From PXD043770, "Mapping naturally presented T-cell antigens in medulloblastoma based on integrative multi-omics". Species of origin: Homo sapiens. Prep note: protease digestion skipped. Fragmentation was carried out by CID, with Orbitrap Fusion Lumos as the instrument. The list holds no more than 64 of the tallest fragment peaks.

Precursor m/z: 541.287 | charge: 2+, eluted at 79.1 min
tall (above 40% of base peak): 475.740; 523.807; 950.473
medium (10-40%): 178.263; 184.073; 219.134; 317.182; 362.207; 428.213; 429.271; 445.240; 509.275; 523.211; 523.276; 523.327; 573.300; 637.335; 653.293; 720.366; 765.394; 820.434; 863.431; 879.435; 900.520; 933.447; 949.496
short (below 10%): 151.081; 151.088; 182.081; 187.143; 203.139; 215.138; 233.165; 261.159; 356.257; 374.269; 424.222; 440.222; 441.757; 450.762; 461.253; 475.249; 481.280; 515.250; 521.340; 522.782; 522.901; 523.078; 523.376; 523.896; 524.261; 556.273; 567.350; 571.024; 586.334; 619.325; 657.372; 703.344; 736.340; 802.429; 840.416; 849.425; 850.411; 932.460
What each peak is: y2+ (203.139), y3+ (317.182), y4+ (445.240), y5+ (573.300), y6+ (720.366), b2+ (215.138), b3+ (362.207), b4+ (509.275), b5+ (637.335), b6+ (765.394), b7+ (879.435), b8+ (950.473), y4-NH3+ (428.213), y5-NH3+ (556.273), y6-NH3+ (703.344), y7-NH3+ (850.411), b5-H2O+ (619.325), b8-H2O+ (932.460), b8-NH3+ (933.447), a2+ (187.143), a4+ (481.280)
Top hit: TLFFQQNAL
Posterior probability: 99%
Matched intensity: 39%
Bond coverage: 7 of 8
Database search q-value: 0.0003
Probable co-eluting peptide: KLPDIFSVY/2 at m/z 541.30, with y1+ (182.081), y4+ (515.250), b5+ (567.350), y7+ (840.416), b8+ (900.520)